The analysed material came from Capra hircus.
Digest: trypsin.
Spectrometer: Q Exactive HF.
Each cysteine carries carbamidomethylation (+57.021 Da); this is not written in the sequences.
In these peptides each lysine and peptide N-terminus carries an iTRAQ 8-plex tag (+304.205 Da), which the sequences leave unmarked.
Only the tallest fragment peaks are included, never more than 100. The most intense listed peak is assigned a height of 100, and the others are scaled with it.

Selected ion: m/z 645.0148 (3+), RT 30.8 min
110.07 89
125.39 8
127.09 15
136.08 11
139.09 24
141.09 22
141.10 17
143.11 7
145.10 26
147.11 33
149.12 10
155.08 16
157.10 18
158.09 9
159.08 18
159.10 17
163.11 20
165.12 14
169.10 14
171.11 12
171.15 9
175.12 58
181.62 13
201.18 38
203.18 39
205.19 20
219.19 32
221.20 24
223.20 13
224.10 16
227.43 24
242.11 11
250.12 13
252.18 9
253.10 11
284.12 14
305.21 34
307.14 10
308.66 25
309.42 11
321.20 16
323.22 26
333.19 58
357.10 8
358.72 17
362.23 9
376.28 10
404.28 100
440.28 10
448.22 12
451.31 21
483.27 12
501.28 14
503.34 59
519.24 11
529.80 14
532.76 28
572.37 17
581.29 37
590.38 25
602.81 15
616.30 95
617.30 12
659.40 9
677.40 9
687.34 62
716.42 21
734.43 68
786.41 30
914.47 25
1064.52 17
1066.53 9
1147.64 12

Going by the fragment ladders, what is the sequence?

Precursor at m/z 645.0148 and 3+, hence neutral mass 1932.023 Da.

Series: y; read from: C-terminus; start: water plus a proton (19.018):
y1 175.12: +156.10 = R
y3 333.19: +158.07 = tentatively A + S, or G + T, order unknown
y4 448.22: +115.03 = a gap consistent with D
y5 519.24: +71.02 = A
y6 616.30: +97.06 = P
y7 687.34: +71.04 = A
y8 786.41: +99.07 = V
y ion 914.47: +128.06 = tentatively Q, or A + G, order unknown
From the last y ion to the intact peptide (MH+): 1018.56 = an open gap

Start at 1.007 (a proton) and follow the b series from the N-terminus:
b1 404.28: +403.27 = V with the terminal +304.21
b2 503.34: +99.06 = V
b3 590.38: +87.04 = S
b4 677.40: +87.02 = S
b5 734.43: +57.03 = G
b ion 1147.64: +413.21 = an open gap

Between the cleavages of b 734.43 and y 914.47, by the precursor mass: 285.14 = tentatively E + R, or V + W, order unknown

So far the sequence reads VVSSG[285.14 Da][128.06 Da]VAPA[115.03 Da][158.07 Da]R, with masses in place of the unread parts.

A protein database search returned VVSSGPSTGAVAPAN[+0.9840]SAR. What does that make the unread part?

The gap of 285.14 is PST, calculated 285.132.
The gap of 128.06 is GA, calculated 128.059.
The gap of 115.03 is N[+0.9840], calculated 115.027.
The gap of 158.07 is SA, calculated 158.069.
Total: 1932.022 Da calculated, 1932.023 Da from the precursor.

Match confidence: 99%
Interpreted peaks: internal GP-CO at 127.09; internal GP at 155.08; y_1-NH3 at 158.09; internal TG at 159.08; internal AP at 169.10; internal AV at 171.11; y_1 at 175.12; internal SGP-H2O at 224.10; internal SGP at 242.11; internal PAN[+0.9840] at 284.12; y_6^2 at 308.66; y_3 at 333.19; a_1 at 376.28; b_1 at 404.28; y_4 at 448.22; b_2 at 503.34; y_5 at 519.24; b_3-H2O at 572.37; b_3 at 590.38; y_6 at 616.30; b_4-H2O at 659.40; b_4 at 677.40; y_7 at 687.34; b_5-H2O at 716.42; b_5 at 734.43; y_8 at 786.41; y_10 at 914.47; b_10 at 1147.64